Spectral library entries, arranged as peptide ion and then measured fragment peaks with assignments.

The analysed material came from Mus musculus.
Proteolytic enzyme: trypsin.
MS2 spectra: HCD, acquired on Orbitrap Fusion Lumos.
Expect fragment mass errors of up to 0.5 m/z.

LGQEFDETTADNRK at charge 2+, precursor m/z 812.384
129.3|8
171.0|10
175.0|15
186.0|19
188.1|20
215.2|9
241.2|7
250.1|7
257.9|19
263.2|8
271.2|41 a3
272.3|11
289.2|11
299.2|29 b3
315.2|30
328.3|9
343.2|20
360.1|8
374.0|11
388.2|13
392.3|8
400.4|22 a4 or y3-17
401.1|8
409.1|13
411.3|16 b4-17
413.0|8
417.4|69 y3
428.2|10 b4
455.4|16
470.3|13
507.2|17
510.4|15
516.6|8
530.4|17
532.6|26
533.5|8
543.3|34
547.4|10 a5
549.1|8
559.7|7
561.6|11
567.2|8
575.4|10 b5
583.0|8
598.8|9 y10^2
603.3|38 y5
604.1|8
677.3|16
680.1|10
688.3|8
690.5|15 b6
697.3|9
704.4|32 y6
718.3|18
722.5|21
727.6|26 y12^2
728.7|10
730.8|18
740.5|7
747.5|16
748.1|9
755.9|86 y13^2
756.6|18
763.5|7
791.9|10
794.3|9
795.3|21
803.9|60 parent-18^2
804.6|9
805.5|56 y7
806.4|22 y7 M+1
830.8|8
898.4|9
899.3|9
903.6|10
905.4|13
906.9|10
916.5|19 y8-18
917.6|7 y8-18 M+1
922.5|9
934.5|80 y8
935.5|9 y8 M+1
1000.5|11
1032.4|10
1033.7|8
1038.4|8
1049.6|96 y9
1050.6|25 y9 M+1
1134.7|8
1152.6|9
1178.8|17
1179.5|10
1196.6|100 y10
1197.6|37 y10 M+1
1307.7|19
1325.6|37 y11
1326.6|13 y11 M+1
1335.4|9
1495.9|10
1510.8|11 y13
Certainty: 99%

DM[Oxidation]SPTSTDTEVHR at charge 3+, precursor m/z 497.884
129.0|11
130.1|7
147.0|8
157.0|17
159.1|7
171.0|44
173.1|10
175.1|32 y1
181.2|9
182.0|78
183.1|12
185.1|20
189.1|8
199.0|37
201.0|9
217.1|11
232.1|8
246.1|17
254.2|8
263.1|54 b2
266.1|10
268.1|12
272.2|7
286.2|24
312.2|26 y2
313.1|9
321.4|22
331.2|11
332.2|13
337.1|10
339.4|8
350.1|22 b3
350.9|9
369.3|11
375.4|12
378.5|8
381.7|13
398.5|9
401.2|11
402.4|8
404.4|56
405.4|14
411.2|39 y3
412.1|8 y3 M+1
420.1|13
429.3|16 y7^2
440.9|9
442.1|8
443.4|10
449.0|10
453.2|10
454.4|7
458.8|9
461.4|8
464.7|9
469.3|57
470.3|30
472.9|18 y8^2
474.1|10
476.6|19 b9^2
479.4|11
480.1|8
483.2|7
484.2|8
488.6|8
492.2|7 parent-18^3
502.1|7
505.4|9
514.5|8
523.3|24 y9^2 or y4-17
531.2|9
540.3|20 y4
541.2|9
547.3|19
548.3|8 b5
553.6|9
562.8|16
572.0|100 y10^2
573.0|8
589.3|7
591.6|8
597.4|16
606.4|27
615.4|47 y11^2
641.4|37 y5
642.3|9 y5 M+1
710.4|7
749.4|12
756.4|36 y6
757.5|11 y6 M+1
836.5|8
837.4|7
857.4|17 y7
858.5|9 y7 M+1
908.6|7
926.6|7
944.5|39 y8
945.5|21 y8 M+1
1045.5|36 y9
1046.6|19 y9 M+1
Certainty: 99%